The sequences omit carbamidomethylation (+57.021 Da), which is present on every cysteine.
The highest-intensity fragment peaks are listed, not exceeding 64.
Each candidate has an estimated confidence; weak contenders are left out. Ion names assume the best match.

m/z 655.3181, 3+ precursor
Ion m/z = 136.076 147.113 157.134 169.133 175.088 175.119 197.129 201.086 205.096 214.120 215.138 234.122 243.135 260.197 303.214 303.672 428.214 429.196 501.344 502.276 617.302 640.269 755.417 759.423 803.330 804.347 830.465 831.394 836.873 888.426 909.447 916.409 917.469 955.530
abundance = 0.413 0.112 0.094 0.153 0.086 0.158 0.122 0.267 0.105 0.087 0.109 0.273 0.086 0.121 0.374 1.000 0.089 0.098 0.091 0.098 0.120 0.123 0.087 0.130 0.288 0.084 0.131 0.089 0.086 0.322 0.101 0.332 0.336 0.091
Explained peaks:
136.076  Imm-Y
916.409  b8
888.426  a8
803.330  b7
830.465  y7
759.423  y6
640.269  b6
260.197  y2
147.113  y1
205.096  b2
501.344  y4
Top hit: FGVNAEYLMSAEELQIK and a sodium ion in place of a proton (+21.982 Da), position not fixed by the fragments
Assignment confidence: probable
Not ruled out: -
Source protein: Glutamate synthase large subunit (gltB, A0AAX1K0V6) | Protein's organism: Streptococcus mutans | Precursor neutral mass: 1962.932 Da

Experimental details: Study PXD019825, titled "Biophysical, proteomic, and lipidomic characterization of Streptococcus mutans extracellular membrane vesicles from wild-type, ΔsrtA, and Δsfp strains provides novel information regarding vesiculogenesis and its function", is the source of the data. Origin (species): Streptococcus mutans serotype C. Sample conditions: material: cytoplasmic membrane; medium: Terleckyj defined medium; genotype: wild type. Digestion protease: trypsin. Mass spectrometer used: Q Exactive HF.